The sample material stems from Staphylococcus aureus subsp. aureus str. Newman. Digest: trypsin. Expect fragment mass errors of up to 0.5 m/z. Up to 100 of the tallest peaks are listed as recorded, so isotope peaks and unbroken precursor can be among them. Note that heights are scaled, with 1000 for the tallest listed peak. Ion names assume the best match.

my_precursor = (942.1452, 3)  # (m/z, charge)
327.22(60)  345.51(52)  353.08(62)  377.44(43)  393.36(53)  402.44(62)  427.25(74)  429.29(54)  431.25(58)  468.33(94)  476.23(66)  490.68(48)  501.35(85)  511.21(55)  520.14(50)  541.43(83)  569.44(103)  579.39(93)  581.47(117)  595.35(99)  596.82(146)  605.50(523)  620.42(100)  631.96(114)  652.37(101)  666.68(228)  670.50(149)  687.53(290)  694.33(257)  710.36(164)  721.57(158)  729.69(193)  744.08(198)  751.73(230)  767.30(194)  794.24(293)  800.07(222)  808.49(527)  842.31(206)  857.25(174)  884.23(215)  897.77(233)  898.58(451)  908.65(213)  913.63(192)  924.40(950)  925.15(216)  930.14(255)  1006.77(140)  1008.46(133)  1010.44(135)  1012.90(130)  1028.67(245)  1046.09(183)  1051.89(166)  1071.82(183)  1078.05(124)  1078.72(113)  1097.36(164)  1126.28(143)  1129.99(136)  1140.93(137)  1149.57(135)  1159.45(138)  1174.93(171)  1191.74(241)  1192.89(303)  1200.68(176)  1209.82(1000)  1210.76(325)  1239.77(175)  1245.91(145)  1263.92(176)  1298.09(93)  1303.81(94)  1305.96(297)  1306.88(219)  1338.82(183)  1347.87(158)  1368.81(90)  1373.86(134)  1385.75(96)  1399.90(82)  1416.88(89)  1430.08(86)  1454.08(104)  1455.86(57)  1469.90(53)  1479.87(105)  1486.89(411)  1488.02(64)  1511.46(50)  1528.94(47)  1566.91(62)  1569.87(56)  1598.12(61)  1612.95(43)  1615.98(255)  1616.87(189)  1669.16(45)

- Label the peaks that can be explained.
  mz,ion
427.25,y4
541.43,y5 +N
670.50,y6 +E
898.58,y8 +EV
1209.82,y11 +PTI
605.50,y11²⁺
1338.82,y12 +E
1245.91,b10
1373.86,b11 +Q
687.53,b11²⁺
1486.89,b12 +I
744.08,b12²⁺
1615.98,b13 +E
808.49,b13²⁺
857.25,b14²⁺ +P
1028.67,b17²⁺ +TIE
1078.05,b18²⁺ +V
652.37,y6-H2O
1469.90,b12-NH3
1191.74,y20²⁺ or y11-H2O
1210.76,y11 isotope
1488.02,b12 isotope
1616.87,b13 isotope

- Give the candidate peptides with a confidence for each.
  VIDDIFK(+8.01)NYEQIEPTIEVENGNTK(+8.01), very strong, 99%

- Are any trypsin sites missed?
  None.